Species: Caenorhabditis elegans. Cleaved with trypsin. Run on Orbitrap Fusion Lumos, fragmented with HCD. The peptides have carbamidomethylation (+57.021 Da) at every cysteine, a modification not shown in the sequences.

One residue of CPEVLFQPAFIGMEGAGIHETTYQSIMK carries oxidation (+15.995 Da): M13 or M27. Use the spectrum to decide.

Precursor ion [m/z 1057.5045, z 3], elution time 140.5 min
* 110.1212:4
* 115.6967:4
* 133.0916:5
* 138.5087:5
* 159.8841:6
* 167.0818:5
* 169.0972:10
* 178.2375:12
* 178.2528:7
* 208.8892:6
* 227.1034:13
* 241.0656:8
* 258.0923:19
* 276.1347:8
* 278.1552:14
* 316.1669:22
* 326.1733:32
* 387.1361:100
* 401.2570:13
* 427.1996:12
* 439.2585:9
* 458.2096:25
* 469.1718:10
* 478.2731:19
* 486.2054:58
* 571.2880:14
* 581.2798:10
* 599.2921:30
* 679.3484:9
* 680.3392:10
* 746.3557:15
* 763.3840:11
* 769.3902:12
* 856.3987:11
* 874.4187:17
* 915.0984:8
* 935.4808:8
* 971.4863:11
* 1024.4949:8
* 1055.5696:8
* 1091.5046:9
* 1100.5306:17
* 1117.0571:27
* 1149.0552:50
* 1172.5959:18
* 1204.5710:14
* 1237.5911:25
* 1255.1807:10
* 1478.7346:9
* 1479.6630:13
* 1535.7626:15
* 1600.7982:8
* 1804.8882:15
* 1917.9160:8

The modification lies on M13, hence CPEVLFQPAFIGM(ox)EGAGIHETTYQSIMK. Looking at y4+ at 478.2731, y10+ at 1237.5911 and y14+ at 1535.7626, the match is with M13, not with M27.

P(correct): 99%
Explained peaks: 169.0972 [internal-PA] | 227.1034 [internal-PE] | 258.0923 [b2+] | 276.1347 [internal-FQ] | 278.1552 [y2+] | 316.1669 [internal-PAF] | 326.1733 [internal-PEV] | 387.1361 [b3+] | 439.2585 [internal-PEVL] | 458.2096 [a4+] | 478.2731 [y4+] | 486.2054 [b4+] | 581.2798 [b5-H2O+] | 599.2921 [b5+] | 746.3557 [b6+] | 769.3902 [y6+] | 856.3987 [b7-H2O+] | 874.4187 [b7+] | 971.4863 [y8+] | 1024.4949 [b9-H2O+] | 1091.5046 [b20-H2O++] | 1100.5306 [y9+] | 1117.0571 [y21-CH4SO++] | 1149.0552 [y21++] | 1204.5710 [y22-NH3++] | 1237.5911 [y10+] | 1478.7346 [y13+] | 1535.7626 [y14+]